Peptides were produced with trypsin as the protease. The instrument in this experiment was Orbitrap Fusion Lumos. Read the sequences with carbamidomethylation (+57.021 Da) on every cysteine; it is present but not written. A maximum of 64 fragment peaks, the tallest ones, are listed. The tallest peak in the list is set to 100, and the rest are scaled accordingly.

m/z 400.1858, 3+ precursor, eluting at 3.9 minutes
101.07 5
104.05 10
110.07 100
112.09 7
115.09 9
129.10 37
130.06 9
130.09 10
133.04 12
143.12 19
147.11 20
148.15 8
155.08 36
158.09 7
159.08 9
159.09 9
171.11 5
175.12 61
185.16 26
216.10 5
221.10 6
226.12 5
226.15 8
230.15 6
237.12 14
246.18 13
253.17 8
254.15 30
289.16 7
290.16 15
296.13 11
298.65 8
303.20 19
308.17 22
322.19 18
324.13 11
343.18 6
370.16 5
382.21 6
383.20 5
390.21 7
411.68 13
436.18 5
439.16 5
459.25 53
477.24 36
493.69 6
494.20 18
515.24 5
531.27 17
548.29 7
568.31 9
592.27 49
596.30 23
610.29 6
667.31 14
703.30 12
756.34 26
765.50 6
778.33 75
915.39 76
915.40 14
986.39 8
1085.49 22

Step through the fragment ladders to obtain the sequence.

The precursor sits at m/z 400.1858 with charge 3+, so the neutral mass is 1197.536 Da.

For the y series, read from the C-terminus and start from water plus a proton (19.018):
y1 175.12: +156.10 = R
y2 322.19: +147.07 = F
y3 459.25: +137.06 = H
y4 596.30: +137.05 = H
y5 756.34: +160.04 = C(+57.02)
y7 986.39: +230.05 = perhaps D + D
Delta mass, final y ion to intact peptide (MH+): 212.15 = tentatively L/I + V, order unknown

Result: [212.15 Da][230.05 Da]CHHFR, incomplete where a mass is shown.

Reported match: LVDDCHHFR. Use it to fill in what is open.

LV weighs 212.152, for the gap of 212.15.
DD weighs 230.054, for the gap of 230.05.
Calculated mass 1197.535 Da; observed 1197.536 Da.

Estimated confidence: very high
Assignments:
m/z 110.07: imm H
m/z 112.09: imm R-NH3
m/z 133.04: imm C(cam)
m/z 158.09: y1-NH3+
m/z 175.12: y1+
m/z 185.16: a2+
m/z 298.65: y4++
m/z 322.19: y2+
m/z 370.16: y5-NH3++
m/z 436.18: y6++
m/z 459.25: y3+
m/z 493.69: y7++
m/z 596.30: y4+
m/z 756.34: y5+
m/z 986.39: y7+